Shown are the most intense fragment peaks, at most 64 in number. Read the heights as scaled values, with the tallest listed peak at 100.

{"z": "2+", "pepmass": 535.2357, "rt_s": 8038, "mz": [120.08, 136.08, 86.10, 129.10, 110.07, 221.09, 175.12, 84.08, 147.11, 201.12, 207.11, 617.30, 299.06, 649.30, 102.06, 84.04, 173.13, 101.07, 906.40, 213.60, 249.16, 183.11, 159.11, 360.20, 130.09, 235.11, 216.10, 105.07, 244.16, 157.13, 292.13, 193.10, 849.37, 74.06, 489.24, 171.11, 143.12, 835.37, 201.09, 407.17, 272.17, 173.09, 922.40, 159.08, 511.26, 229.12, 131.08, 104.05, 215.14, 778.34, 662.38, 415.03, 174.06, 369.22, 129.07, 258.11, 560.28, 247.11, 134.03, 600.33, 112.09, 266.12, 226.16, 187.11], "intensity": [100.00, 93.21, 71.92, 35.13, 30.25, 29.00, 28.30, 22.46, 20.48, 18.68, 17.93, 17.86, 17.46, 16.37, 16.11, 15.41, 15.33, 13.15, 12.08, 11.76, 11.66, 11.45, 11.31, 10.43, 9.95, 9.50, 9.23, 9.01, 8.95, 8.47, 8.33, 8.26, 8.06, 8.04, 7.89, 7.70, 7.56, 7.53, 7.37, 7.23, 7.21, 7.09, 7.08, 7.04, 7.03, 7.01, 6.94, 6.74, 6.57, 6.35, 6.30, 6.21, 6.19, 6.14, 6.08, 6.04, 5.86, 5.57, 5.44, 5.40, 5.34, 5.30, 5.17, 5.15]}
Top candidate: YGAELEAC(cm)R
Match probability: 99%
Mods: carboxymethylation on C8 | Monoisotopic mass: 1068.4546 Da | Share of listed intensity explained: 36% | Taxon: Callithrix jacchus | Observed mass: 1068.457 Da
Marked peaks:
| m/z | ion |
|---|---|
| 84.04 | imm. E-H2O |
| 86.10 | imm. L/I |
| 102.06 | imm. E |
| 112.09 | imm. R-NH3 |
| 136.08 | imm. Y |
| 175.12 | y1+ |
| 193.10 | a2+ |
| 221.09 | b2+ |
| 258.11 | internal-GAE |
| 292.13 | b3+ |
| 407.17 | y3+ |
| 649.30 | y5+ |
| 778.34 | y6+ |
| 849.37 | y7+ |
| 906.40 | y8+ |

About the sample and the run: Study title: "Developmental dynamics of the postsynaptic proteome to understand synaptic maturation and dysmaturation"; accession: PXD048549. Species listed for the study: Callithrix jacchus and Mus musculus. Postsynaptic density purified by differential and sucrose gradient centrifugation; reduction, carboxymethylation, desalting, trypsin digestion; nano-LC C18 250 min gradient on Q Exactive HF-X, positive mode, top-10 data-dependent acquisition, label-free quantification. Experimental condition: health: normal; time: adult; extract: postsynaptic density fraction. For digestion, trypsin was used. How were the spectra acquired? On Q Exactive HF-X, using HCD.